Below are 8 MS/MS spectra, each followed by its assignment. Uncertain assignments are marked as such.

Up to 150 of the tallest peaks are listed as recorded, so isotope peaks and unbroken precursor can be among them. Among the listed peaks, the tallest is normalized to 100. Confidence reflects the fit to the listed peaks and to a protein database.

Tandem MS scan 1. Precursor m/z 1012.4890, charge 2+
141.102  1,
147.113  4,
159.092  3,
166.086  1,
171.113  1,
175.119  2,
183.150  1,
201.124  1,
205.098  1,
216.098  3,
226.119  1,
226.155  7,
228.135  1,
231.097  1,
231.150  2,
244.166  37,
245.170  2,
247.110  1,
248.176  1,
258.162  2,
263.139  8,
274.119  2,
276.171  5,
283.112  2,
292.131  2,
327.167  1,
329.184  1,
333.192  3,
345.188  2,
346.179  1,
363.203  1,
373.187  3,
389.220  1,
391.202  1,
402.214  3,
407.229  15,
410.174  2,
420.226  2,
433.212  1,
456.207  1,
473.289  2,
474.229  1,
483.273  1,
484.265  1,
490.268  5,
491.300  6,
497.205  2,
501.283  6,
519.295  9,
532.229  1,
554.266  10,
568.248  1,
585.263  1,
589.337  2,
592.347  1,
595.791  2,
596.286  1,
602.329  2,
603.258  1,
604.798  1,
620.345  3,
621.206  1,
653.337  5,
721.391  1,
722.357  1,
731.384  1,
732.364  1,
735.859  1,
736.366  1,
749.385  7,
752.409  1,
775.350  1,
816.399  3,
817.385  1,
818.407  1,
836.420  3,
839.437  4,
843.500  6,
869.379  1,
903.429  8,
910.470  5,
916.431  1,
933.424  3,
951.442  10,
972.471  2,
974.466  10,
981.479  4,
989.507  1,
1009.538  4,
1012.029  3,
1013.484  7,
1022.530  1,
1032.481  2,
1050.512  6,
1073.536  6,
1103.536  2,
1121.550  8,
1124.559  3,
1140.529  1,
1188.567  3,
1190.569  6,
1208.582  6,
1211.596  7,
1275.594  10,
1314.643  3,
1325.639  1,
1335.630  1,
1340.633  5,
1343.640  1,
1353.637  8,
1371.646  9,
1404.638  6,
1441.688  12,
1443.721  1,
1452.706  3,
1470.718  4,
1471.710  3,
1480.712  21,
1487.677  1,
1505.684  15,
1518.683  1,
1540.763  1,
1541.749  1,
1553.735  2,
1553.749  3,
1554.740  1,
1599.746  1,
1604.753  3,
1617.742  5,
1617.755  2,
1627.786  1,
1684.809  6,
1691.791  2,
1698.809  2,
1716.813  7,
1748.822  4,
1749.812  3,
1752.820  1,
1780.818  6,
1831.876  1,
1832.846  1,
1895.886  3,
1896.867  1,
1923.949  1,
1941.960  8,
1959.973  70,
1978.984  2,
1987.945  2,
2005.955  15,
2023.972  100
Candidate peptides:
- KFGSVTECDVASYVMYPK, probability 0.99
Intensity explained: 41%; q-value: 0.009; Protein: Pyruvate carboxylase (SMACR_05967, A0A8S8ZUM7); Order taken from the database: C8-M15
Fragment assignments: y1 at 147.113, y2-H2O at 226.155, y2 at 244.166, y2 isotope at 245.170, a2 at 248.176, b2-H2O at 258.162, int(FGS-H2O) at 274.119, b2 at 276.171, int(FGS) at 292.131, b3 at 333.192, y3-H2O at 389.220, int(FGSV) at 391.202, b4-H2O at 402.214, y3 at 407.229, b4 at 420.226, a5 at 491.300, b5-H2O at 501.283, b5 at 519.295, a6 at 592.347, b6-H2O at 602.329, b6 at 620.345, a7 at 721.391, b7-H2O at 731.384, b7-NH3 at 732.364, b7 at 749.385, y11 at 1275.594, y12 at 1404.638, y13-H2O at 1487.677, y13 at 1505.684, b15-H2O at 1599.746, y14 at 1604.753, b15 at 1617.742, y15 at 1691.791, y16 at 1748.822, y16 isotope at 1749.812, a16 at 1752.820, b16 at 1780.818, y17 at 1895.886, precursor at 2023.972

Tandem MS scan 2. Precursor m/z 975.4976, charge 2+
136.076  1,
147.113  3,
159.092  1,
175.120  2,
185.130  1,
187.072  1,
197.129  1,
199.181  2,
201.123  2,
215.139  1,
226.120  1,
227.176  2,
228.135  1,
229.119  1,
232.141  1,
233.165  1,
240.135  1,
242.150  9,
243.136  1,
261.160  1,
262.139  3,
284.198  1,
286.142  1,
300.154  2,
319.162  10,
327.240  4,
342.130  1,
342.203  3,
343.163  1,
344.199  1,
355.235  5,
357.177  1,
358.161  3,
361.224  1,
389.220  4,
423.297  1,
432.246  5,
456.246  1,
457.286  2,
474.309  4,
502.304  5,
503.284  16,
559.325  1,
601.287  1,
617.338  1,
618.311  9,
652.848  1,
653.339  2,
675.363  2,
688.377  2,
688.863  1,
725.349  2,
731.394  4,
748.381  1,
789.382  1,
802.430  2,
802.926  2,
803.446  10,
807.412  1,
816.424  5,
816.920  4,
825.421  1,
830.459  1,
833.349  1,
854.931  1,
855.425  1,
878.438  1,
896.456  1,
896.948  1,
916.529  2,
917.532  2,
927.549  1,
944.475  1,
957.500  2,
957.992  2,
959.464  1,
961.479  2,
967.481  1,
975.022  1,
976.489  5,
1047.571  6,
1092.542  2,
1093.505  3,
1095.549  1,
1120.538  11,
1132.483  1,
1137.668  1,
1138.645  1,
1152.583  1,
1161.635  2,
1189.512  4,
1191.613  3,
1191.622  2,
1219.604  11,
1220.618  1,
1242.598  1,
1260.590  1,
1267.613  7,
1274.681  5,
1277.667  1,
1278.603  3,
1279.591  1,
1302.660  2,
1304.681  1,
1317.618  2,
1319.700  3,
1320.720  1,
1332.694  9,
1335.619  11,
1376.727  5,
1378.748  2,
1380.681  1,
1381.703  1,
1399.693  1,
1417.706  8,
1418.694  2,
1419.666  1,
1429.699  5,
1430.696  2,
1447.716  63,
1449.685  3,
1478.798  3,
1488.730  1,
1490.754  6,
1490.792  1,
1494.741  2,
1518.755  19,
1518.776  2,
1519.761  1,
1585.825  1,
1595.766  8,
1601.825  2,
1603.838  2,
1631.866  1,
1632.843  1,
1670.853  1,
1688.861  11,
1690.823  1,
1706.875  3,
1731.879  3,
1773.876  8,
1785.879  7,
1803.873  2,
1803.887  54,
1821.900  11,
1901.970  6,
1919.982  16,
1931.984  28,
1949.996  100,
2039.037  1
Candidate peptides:
- AGLIFIGPSPEVIDALGDK with a calcium ion in place of two protons (+37.947 Da) (unlocalised), probability 0.90
Protein: Pyruvate carboxylase (SMACR_05967, A0A8S8ZUM7)
Fragment assignments: y1 at 147.113, int(AL) at 185.130, int(DA) at 187.072, int(LI-CO) at 199.181, int(ID-CO) at 201.123, int(LI) at 227.176, int(ID) at 229.119, int(IF-CO) at 233.165, b3 at 242.150, int(IF) at 261.160, y2 at 262.139, int(GLI) at 284.198, int(LGD) at 286.142, int(IDA) at 300.154, y3 at 319.162, a4 at 327.240, b4 at 355.235, int(DALG) at 357.177, y4 at 432.246, a5 at 474.309, b5 at 502.304, y5 at 503.284, y6-NH3 at 601.287, y6 at 618.311, y7 at 731.394, y15-H2O 2+ at 789.382, y8 at 830.459, y16 2+ at 854.931, a11 at 1092.542, b11 at 1120.538, a12 at 1191.613, b12 at 1219.604, b12 isotope at 1220.618, y12-H2O at 1260.590, y12 at 1278.603, b13 at 1332.694, y13 at 1335.619, b14-H2O at 1429.699, b14-H2O isotope at 1430.696, b14 at 1447.716, a15 at 1490.754, b15 at 1518.755, b15 isotope at 1519.761, y15 at 1595.766, b17-H2O at 1670.853, b17 at 1688.861, b18-H2O at 1785.879, b18 at 1803.887, precursor at 1949.996

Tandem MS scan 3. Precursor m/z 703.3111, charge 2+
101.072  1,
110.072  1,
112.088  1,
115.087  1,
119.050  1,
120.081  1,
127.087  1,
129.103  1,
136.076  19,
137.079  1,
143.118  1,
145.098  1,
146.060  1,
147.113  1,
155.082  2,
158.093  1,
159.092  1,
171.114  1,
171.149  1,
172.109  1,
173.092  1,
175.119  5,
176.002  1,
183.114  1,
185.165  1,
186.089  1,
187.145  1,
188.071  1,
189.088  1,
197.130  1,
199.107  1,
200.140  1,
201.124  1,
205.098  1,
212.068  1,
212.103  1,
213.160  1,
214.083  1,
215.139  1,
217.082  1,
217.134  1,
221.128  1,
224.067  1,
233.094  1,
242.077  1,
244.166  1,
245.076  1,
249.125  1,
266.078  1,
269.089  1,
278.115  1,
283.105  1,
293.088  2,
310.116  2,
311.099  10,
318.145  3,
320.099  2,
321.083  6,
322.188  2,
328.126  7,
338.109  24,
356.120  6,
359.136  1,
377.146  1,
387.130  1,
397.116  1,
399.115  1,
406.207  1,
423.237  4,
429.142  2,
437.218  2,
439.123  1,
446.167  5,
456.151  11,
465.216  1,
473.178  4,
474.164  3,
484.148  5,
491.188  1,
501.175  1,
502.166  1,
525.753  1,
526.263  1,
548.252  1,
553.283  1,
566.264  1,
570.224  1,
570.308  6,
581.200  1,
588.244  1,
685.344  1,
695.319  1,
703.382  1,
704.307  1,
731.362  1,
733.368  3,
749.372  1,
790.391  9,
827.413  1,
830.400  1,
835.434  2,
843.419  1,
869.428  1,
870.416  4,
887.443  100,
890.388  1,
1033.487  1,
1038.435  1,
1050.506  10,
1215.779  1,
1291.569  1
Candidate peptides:
- ND[Dehydrated]GSYPGYFTFR, probability 0.80
- NDGS[Dehydrated]YPGYFTFR, probability 0.05
Protein: Biotin carboxylase (SMACR_09567, A0A8S8ZG96)
Fragment assignments for the leading candidate: R-NH3 immonium at 112.088, F immonium at 120.081, int(PG-CO) at 127.087, Y immonium at 136.076, Y immonium isotope at 137.079, int(PG) at 155.082, y1-NH3 at 158.093, y1 at 175.119, b2 at 212.068, int(FT-CO) at 221.128, int(D[Dehydrated]GS-H2O) at 224.067, int(D[Dehydrated]GS) at 242.077, int(FT) at 249.125, b3 at 269.089, int(YPG) at 318.145, y2 at 322.188, a4 at 328.126, b4-H2O at 338.109, b4 at 356.120, y3-NH3 at 406.207, y3 at 423.237, int(PGYF) at 465.216, b5-H2O at 501.175, y8 2+ at 525.753, y4-NH3 at 553.283, int(PGYFT) at 566.264, y4 at 570.308, y5 at 733.368, y6 at 790.391, y7-H2O at 869.428, y7-NH3 at 870.416, y7 at 887.443, y8-NH3 at 1033.487, y8 at 1050.506, y11 at 1291.569

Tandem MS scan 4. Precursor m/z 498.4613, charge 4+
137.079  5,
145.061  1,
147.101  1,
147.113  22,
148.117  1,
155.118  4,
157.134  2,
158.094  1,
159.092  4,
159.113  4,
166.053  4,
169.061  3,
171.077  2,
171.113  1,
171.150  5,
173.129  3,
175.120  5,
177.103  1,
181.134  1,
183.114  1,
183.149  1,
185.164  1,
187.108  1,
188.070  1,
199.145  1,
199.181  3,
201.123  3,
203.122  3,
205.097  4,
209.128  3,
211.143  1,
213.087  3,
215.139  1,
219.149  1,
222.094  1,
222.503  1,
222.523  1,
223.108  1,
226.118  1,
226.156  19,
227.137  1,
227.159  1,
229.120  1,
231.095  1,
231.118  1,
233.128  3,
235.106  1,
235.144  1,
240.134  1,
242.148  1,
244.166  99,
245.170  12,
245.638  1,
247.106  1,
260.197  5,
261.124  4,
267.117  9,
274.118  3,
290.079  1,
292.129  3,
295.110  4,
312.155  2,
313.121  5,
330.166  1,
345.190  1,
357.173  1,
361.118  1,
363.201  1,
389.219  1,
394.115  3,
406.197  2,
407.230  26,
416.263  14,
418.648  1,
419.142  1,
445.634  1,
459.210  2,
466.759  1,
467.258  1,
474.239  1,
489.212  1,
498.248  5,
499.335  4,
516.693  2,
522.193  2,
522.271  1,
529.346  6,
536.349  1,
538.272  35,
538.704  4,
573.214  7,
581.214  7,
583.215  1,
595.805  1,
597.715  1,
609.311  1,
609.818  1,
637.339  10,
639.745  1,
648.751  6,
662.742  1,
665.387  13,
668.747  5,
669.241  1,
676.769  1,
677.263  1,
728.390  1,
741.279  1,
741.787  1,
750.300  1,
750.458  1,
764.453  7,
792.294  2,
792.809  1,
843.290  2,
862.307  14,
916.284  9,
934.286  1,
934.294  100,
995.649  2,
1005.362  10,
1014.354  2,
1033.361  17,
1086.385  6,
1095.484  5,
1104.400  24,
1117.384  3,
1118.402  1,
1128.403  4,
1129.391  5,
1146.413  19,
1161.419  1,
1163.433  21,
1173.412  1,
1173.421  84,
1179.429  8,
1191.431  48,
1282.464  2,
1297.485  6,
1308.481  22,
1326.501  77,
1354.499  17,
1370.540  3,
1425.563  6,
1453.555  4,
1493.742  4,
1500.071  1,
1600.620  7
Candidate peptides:
- FGSVTEC[Carbamidomethyl]DVASYVMYPK plus a calcium ion in place of two protons (+37.947 Da), site not determined, probability 0.90
Protein: Pyruvate carboxylase (SMACR_05967, A0A8S8ZUM7)
Fragment assignments: int(GS) at 145.061, y1 at 147.113, y1 isotope at 148.117, int(SV-CO) at 159.113, int(VA) at 171.113, int(VT-CO) at 173.129, a2 at 177.103, int(VT-H2O) at 183.114, int(SV) at 187.108, int(VT) at 201.123, int(VM-CO) at 203.122, b2 at 205.097, y2-H2O at 226.156, y2-NH3 at 227.137, y2-H2O isotope at 227.159, int(VM) at 231.118, y2 at 244.166, y2 isotope at 245.170, y4-NH3 2+ at 261.124, int(MY-CO) at 267.117, b3-H2O at 274.118, int(EC[Carbamidomethyl]) at 290.079, b3 at 292.129, int(MY) at 295.110, int(VTE-H2O) at 312.155, int(VTE) at 330.166, y3-H2O at 389.219, y3 at 407.230, b5-H2O at 474.239, y4 at 538.272, y5 at 637.339, y11-H2O 2+ at 676.769, y12-NH3 2+ at 741.787, y12 2+ at 750.300, b8-H2O at 916.284, b8 at 934.294, a9 at 1005.362, b9 at 1033.361, b10-H2O at 1086.385, b10 at 1104.400, a11 at 1163.433, b11-H2O at 1173.421, b11 at 1191.431, a12 at 1326.501, b12 at 1354.499, y11 at 1370.540, a13 at 1425.563, b13 at 1453.555

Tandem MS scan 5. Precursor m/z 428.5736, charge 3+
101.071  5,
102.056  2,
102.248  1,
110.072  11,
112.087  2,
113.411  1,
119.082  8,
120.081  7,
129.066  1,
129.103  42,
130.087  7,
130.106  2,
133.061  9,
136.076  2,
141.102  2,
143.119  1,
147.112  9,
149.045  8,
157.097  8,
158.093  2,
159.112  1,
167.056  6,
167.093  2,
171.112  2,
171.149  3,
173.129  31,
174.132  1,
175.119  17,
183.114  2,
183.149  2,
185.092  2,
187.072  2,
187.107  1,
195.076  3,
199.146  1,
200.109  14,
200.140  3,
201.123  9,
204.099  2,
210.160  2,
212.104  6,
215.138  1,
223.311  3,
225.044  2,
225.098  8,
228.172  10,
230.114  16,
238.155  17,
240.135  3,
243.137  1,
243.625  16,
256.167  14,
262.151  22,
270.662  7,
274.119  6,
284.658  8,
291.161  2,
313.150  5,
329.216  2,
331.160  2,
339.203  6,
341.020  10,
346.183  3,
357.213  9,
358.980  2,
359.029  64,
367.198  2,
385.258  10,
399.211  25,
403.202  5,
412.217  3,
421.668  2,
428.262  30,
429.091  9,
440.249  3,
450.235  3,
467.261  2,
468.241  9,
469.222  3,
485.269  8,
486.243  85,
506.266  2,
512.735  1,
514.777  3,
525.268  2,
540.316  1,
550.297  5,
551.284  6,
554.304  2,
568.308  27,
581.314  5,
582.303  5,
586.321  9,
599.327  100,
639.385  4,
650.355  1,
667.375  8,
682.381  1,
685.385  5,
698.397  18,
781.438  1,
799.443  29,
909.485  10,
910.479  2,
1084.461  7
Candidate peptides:
- [Formyl]-KVTQTVLSHSR, probability 0.65
- KVT[Formyl]QTVLSHSR, probability 0.15
Fragment assignments for the leading candidate: Q immonium at 101.071, H immonium at 110.072, R-NH3 immonium at 112.087, a1 at 129.103, a1 isotope at 130.106, b1 at 157.097, y1-NH3 at 158.093, int(VT-CO) at 173.129, int(VT-CO) isotope at 174.132, y1 at 175.119, int(VT-H2O) at 183.114, y3 2+ at 200.109, int(VT) at 201.123, int(TQ-H2O) at 212.104, int(SH) at 225.098, a2 at 228.172, int(TQ) at 230.114, b2-H2O at 238.155, b4 2+ at 243.137, y4 2+ at 243.625, b2 at 256.167, y2 at 262.151, b5-H2O 2+ at 284.658, y5-H2O 2+ at 291.161, int(TQT-H2O) at 313.150, a3 at 329.216, int(TQT) at 331.160, b3-H2O at 339.203, b3 at 357.213, y3 at 399.211, b4-H2O at 467.261, b4-NH3 at 468.241, y4-NH3 at 469.222, b4 at 485.269, y4 at 486.243, y9-NH3 2+ at 506.266, y9 2+ at 514.777, b5-H2O at 568.308, y5-H2O at 581.314, y5-NH3 at 582.303, b5 at 586.321, y5 at 599.327, b6-H2O at 667.375, b6 at 685.385, y6 at 698.397, b7-NH3 at 781.438, y7 at 799.443, y8-H2O at 909.485

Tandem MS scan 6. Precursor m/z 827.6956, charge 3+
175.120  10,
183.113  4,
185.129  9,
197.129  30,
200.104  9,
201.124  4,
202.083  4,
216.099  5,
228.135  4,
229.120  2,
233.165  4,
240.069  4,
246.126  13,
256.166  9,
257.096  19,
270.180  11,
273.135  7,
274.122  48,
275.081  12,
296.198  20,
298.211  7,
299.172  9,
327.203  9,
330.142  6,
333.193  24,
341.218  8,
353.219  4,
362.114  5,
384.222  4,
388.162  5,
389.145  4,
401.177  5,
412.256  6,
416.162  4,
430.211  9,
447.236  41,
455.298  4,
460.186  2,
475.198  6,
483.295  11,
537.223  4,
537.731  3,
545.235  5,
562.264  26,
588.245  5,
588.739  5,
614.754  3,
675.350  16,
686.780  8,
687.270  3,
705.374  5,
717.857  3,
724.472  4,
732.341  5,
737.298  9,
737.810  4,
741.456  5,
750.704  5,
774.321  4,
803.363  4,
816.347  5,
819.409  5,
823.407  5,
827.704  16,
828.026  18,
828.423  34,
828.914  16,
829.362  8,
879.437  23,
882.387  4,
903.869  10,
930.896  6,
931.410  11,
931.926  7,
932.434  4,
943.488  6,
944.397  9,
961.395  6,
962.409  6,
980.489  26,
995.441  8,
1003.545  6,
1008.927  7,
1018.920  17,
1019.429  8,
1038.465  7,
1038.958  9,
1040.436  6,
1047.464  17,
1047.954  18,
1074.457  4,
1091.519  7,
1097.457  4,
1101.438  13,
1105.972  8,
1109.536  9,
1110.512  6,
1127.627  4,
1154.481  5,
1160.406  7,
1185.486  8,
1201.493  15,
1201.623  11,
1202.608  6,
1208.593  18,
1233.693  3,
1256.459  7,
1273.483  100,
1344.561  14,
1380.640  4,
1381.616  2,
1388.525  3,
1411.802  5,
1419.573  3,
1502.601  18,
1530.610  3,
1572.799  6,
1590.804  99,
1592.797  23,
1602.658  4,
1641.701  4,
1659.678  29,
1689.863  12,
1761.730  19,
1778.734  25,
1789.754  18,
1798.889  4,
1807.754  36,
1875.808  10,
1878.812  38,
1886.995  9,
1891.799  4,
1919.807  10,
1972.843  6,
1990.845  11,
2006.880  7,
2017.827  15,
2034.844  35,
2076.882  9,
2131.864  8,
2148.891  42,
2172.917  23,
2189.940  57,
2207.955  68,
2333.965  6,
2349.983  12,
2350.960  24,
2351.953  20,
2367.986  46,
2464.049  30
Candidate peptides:
- LC[Carbamidomethyl]NSQAFIEGDVETGFIDNWK plus a calcium ion in place of two protons (+37.947 Da), site not determined, probability 0.90
Protein: Uncharacterized protein (SMACR_01282, A0A8S8ZXI4)
Fragment assignments: int(QA) at 200.104, int(VE-CO) at 201.124, int(NS) at 202.083, int(SQ) at 216.099, int(VE) at 229.120, a2 at 246.126, b2 at 274.122, int(C[Carbamidomethyl]N) at 275.081, int(NSQ) at 330.142, y2 at 333.193, int(C[Carbamidomethyl]NS) at 362.114, b3 at 388.162, int(NSQA) at 401.177, y3-NH3 at 430.211, y3 at 447.236, b4 at 475.198, y4-NH3 at 545.235, y4 at 562.264, y5 at 675.350, y13 2+ at 774.321, y7 at 879.437, y16-NH3 2+ at 931.410, y8 at 980.489, y17-NH3 2+ at 995.441, y18-H2O 2+ at 1038.465, y18-H2O 2+ isotope at 1038.958, y18 2+ at 1047.464, y9-H2O at 1091.519, b9 at 1101.438, y9 at 1109.536, y10 at 1208.593, b11-NH3 at 1256.459, b11 at 1273.483, y12 at 1380.640, y13-NH3 at 1530.610, b14 at 1602.658, b15 at 1659.678, y16 at 1878.812, b17 at 1919.807, y17 at 2006.880, b18-NH3 at 2017.827, b18 at 2034.844, y18-NH3 at 2076.882, b19-NH3 at 2131.864, b19 at 2148.891, y19-H2O at 2189.940, y19 at 2207.955, y20-H2O at 2349.983, y20-NH3 at 2350.960, y20-NH3 isotope at 2351.953, y20 at 2367.986

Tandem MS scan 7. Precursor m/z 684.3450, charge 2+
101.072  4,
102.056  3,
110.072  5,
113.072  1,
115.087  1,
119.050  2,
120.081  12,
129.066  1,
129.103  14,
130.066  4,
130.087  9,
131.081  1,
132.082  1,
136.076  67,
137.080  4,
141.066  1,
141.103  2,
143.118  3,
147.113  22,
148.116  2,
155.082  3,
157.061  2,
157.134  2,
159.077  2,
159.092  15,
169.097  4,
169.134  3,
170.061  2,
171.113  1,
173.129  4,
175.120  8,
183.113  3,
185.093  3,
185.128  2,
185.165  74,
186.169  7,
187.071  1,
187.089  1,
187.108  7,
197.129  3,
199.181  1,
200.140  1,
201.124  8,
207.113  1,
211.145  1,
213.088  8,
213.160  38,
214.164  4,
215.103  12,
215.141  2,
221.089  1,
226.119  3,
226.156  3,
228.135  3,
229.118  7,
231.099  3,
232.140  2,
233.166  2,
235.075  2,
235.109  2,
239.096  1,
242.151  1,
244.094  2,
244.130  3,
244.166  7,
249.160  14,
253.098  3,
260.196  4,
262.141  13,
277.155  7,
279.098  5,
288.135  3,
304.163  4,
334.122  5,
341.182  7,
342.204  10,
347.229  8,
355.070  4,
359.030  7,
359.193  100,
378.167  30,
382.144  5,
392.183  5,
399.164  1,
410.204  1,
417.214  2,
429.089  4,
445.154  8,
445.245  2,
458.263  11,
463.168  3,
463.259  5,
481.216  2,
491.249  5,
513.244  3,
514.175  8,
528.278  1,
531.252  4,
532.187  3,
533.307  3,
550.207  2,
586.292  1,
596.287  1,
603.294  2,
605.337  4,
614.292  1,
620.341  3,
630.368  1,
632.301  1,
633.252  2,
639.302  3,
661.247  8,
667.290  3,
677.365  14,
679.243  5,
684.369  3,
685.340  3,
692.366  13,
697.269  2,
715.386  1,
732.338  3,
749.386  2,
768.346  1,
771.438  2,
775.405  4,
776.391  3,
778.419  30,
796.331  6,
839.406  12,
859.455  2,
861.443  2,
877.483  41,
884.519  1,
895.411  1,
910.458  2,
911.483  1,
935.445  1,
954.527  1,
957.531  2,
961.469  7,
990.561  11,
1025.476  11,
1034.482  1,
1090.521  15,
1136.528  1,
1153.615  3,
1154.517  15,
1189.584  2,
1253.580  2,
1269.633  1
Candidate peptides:
- IVEWM[Oxidation]SFVPDK via the M+1 peak, probability 0.99
Intensity explained: 49%; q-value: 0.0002; Protein: Biotin carboxylase (SMACR_09567, A0A8S8ZG96); Order taken from the database: none
Fragment assignments: E immonium at 102.056, F immonium at 120.081, y1-H2O at 129.103, y1-NH3 at 130.087, y1 at 147.113, y1 isotope at 148.116, W immonium at 159.092, int(VP-CO) at 169.134, int(PD-CO) at 185.093, a2 at 185.165, a2 isotope at 186.169, int(VP) at 197.129, int(VE-CO) at 201.124, int(SF-CO) at 207.113, int(PD) at 213.088, b2 at 213.160, b2 isotope at 214.164, int(VE) at 229.118, int(M[Oxidation]S) at 235.075, int(SF) at 235.109, y2-H2O at 244.130, y2 at 262.141, int(WM[Oxidation]) at 334.122, y3-H2O at 341.182, b3 at 342.204, y3 at 359.193, int(M[Oxidation]SF) at 382.144, int(EWM[Oxidation]-H2O) at 445.154, y4 at 458.263, int(EWM[Oxidation]) at 463.168, int(M[Oxidation]SFV) at 481.216, y8 2+ at 513.244, b4 at 528.278, y5 at 605.337, y6 at 692.366, y7-CH4SO at 775.405, y7 at 839.406, y8 at 1025.476, y9-CH4SO at 1090.521, y9-H2O at 1136.528, y9 at 1154.517, y10 at 1253.580

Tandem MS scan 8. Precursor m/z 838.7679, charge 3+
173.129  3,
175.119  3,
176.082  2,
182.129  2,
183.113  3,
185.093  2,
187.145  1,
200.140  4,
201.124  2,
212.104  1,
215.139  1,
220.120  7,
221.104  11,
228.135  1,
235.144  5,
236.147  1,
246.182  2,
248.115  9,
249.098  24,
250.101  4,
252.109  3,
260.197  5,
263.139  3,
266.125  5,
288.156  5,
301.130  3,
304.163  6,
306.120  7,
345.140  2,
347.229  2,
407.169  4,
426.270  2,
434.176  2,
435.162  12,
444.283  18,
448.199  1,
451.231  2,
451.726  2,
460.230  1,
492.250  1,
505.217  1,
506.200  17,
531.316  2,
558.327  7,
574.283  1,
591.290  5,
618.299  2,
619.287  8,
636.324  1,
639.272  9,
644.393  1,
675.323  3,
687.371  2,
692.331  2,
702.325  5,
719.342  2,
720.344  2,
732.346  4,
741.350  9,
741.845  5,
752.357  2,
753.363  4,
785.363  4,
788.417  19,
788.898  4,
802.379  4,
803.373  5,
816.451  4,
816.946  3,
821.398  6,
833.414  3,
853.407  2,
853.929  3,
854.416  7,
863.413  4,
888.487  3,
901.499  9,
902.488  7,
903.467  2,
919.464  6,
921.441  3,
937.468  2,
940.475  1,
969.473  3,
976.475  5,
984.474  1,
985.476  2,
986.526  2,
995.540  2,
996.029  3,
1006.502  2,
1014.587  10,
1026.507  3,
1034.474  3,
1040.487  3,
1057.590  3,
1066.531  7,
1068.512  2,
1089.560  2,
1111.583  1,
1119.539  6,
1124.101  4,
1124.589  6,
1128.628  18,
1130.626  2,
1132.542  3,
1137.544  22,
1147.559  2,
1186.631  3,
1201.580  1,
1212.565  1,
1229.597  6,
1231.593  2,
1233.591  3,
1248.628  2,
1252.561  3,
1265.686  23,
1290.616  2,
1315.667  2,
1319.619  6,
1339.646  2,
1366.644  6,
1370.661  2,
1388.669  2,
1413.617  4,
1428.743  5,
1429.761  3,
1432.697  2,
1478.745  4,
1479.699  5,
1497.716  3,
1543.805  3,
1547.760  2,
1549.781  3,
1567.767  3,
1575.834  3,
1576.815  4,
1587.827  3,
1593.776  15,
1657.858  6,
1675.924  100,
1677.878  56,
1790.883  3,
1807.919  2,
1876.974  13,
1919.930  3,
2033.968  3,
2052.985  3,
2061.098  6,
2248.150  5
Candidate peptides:
- QHGEAITTVFYHNLITENPSLK via the M+2 peak, probability 0.99
Intensity explained: 42%; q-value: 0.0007; Protein: nitric oxide dioxygenase (SMACR_05696, A0A8S8ZP45); Order taken from the database: Q1-H2, G3-E4, T7-V9, L21-K22
Fragment assignments: int(TV-CO) at 173.129, int(TV-H2O) at 183.113, int(PS) at 185.093, int(IT-CO) at 187.145, int(NL-CO) at 200.140, int(TV) at 201.124, int(NP) at 212.104, int(IT) at 215.139, int(NL) at 228.135, b2-H2O at 248.115, b2-NH3 at 249.098, b2-NH3 isotope at 250.101, int(HN) at 252.109, y2 at 260.197, b2 at 266.125, int(YH) at 301.130, b3-NH3 at 306.120, int(TEN) at 345.140, y3 at 347.229, y4-H2O at 426.270, b4-H2O at 434.176, b4-NH3 at 435.162, y4 at 444.283, int(FYH) at 448.199, b9-H2O 2+ at 460.230, b5-H2O at 505.217, b5-NH3 at 506.200, y5 at 558.327, b6-H2O at 618.299, b6-NH3 at 619.287, y6 at 687.371, b7-H2O at 719.342, b7-H2O isotope at 720.344, b13-NH3 2+ at 741.350, b13-NH3 2+ isotope at 741.845, y7 at 788.417, b15-H2O 2+ at 853.929, y8 at 901.499, b9-H2O at 919.464, b9 at 937.468, b17-NH3 2+ at 969.473, y17-H2O 2+ at 986.526, y17 2+ at 995.540, y9 at 1014.587, b18-NH3 2+ at 1026.507, b10-H2O at 1066.531, y20 2+ at 1124.101, y10 at 1128.628, b11-H2O at 1229.597, y11 at 1265.686, b12-H2O at 1366.644, y12 at 1428.743, y13 at 1575.834, b14-H2O at 1593.776, y14-NH3 at 1657.858, b16-H2O at 1807.919, y16 at 1876.974, y18 at 2061.098

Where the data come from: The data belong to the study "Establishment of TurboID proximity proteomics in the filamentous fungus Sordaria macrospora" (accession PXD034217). organism=Sordaria macrospora. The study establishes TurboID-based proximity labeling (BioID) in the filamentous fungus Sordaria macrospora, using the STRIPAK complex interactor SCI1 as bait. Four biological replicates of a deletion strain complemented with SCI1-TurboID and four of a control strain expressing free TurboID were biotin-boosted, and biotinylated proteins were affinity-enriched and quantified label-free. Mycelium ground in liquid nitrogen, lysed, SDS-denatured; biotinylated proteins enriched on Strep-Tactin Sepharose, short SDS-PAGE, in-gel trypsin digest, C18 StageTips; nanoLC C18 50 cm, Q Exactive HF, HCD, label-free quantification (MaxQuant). The digesting enzyme was trypsin. Spectra from Q Exactive HF. Processing: isotope clusters collapsed and converted to charge 1; other peaks left as measured.